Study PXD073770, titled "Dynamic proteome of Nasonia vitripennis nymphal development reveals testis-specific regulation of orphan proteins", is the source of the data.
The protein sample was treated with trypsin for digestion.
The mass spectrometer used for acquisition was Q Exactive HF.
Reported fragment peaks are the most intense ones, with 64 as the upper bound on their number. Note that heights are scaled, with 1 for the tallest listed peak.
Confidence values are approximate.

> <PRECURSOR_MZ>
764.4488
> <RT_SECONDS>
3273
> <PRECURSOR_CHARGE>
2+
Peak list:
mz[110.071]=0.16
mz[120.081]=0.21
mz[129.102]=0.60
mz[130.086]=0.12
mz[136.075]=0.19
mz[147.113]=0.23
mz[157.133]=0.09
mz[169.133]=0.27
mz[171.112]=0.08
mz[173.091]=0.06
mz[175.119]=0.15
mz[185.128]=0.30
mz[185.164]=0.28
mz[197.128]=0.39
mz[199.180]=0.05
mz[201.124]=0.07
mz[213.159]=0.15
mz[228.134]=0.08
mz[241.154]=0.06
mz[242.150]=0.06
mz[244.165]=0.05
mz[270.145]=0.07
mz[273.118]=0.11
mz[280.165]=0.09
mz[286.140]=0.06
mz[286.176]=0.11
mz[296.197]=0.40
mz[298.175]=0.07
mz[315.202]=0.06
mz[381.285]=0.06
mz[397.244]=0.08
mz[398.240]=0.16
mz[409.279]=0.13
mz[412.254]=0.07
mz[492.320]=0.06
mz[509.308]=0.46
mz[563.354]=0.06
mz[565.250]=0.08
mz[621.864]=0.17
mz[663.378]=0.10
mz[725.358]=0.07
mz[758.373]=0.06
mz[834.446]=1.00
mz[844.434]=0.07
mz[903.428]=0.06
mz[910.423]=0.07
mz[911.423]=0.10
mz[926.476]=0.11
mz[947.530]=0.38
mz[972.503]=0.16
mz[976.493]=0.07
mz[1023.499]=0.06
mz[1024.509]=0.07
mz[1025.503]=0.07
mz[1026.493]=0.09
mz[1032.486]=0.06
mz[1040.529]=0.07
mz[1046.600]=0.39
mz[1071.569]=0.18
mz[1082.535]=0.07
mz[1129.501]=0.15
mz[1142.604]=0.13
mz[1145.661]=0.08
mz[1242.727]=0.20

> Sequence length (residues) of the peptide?
15 amino acid residues.

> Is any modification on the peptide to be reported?
Nope.

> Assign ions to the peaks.
147.113 y1, 315.202 y3, 412.254 y4, 509.308 y5, 834.446 y8, 947.530 y9, 1046.600 y10, 1145.661 y11, 1242.727 y12, 621.864 y12++, 185.128 b2, 286.176 b3, 129.102 y1-H2O, 130.086 y1-NH3, 201.124 y2-NH3, 298.175 y3-NH3, 663.378 y13-H2O++, 563.354 b6-H2O, 157.133 a2, 169.133 int PV-CO, 173.091 int AT, 185.164 int VL-CO, 197.128 int PV, 213.159 int VL, 270.145 int ATP, 296.197 int PVV, 397.244 int TPVV, 409.279 int PVVL

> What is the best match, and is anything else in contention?
LATPVVLPNNPPPAK (confidence 0.99)

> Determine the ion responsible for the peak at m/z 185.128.
Assignment for m/z 185.128: b2, i.e. the first 2 residues (LA), charge 1+.

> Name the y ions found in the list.
y1, y3, y4, y5, y8, y9, y10, y11 and y12.

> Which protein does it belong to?
U1-type domain-containing protein (A0A7M7G4I0), residues 859 to 873; number of other genes with the same peptide: 1.